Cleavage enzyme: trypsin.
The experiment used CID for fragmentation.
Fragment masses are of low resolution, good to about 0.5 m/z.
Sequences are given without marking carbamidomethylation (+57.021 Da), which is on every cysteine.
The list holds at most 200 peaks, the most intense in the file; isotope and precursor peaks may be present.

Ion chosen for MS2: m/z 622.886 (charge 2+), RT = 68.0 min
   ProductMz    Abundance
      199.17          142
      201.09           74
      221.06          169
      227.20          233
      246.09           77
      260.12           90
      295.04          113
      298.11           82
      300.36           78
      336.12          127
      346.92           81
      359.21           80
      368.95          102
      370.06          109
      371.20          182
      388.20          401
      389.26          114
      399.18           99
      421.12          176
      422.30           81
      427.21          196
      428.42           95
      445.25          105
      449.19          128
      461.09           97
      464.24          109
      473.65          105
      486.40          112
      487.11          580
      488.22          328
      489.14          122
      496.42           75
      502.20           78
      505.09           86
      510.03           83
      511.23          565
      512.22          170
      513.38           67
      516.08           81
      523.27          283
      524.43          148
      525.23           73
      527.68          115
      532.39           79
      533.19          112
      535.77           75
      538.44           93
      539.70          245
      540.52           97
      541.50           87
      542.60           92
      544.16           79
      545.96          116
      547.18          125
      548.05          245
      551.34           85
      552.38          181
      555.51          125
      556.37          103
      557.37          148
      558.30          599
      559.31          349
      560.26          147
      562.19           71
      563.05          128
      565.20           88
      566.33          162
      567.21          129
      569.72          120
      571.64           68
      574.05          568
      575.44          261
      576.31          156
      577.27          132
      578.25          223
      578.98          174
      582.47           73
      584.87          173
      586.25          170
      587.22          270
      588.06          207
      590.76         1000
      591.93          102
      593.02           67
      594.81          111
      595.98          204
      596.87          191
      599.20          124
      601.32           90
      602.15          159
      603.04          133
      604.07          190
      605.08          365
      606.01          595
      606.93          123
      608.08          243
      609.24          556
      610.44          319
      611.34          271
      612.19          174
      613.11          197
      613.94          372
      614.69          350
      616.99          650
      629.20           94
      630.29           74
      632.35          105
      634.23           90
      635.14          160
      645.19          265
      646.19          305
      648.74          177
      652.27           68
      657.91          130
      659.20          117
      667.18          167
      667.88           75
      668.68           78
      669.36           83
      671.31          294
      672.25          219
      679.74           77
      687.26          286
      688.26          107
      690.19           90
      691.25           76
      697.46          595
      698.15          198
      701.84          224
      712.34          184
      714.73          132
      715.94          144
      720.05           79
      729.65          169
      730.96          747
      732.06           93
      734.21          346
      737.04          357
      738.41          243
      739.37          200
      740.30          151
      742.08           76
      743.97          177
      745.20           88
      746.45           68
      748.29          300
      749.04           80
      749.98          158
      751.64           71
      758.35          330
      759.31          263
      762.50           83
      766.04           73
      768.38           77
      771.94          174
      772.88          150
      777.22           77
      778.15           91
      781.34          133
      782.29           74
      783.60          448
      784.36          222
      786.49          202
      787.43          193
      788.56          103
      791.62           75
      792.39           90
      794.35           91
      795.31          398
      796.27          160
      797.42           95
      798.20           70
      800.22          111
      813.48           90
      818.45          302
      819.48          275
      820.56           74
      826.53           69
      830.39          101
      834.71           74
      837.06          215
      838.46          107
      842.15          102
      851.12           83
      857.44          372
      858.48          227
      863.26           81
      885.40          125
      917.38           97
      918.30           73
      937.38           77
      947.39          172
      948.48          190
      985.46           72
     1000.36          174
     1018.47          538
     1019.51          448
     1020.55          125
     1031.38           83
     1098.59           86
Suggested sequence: ILAEFIAVQLK [very strong, 99%]
Modifications: none | Theoretical neutral mass: 1243.7540 Da | Share of listed intensity explained: 16% | Bond coverage: 9 of 10 | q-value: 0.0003 | Observed mass: 1243.757 Da
Peaks accounted for: {"199.17": "a2", "260.12": "y2", "298.11": "b3", "388.20": "y3", "389.26": "y3+i", "399.18": "a4", "427.21": "b4", "487.11": "y4", "558.30": "y5", "613.94": "precursor-H2O(2+)", "669.36": "b6-H2O", "671.31": "y6", "687.26": "b6", "688.26": "b6+i", "758.35": "b7", "818.45": "y7", "857.44": "b8", "858.48": "b8+i", "947.39": "y8", "985.46": "b9", "1018.47": "y9", "1098.59": "b10"}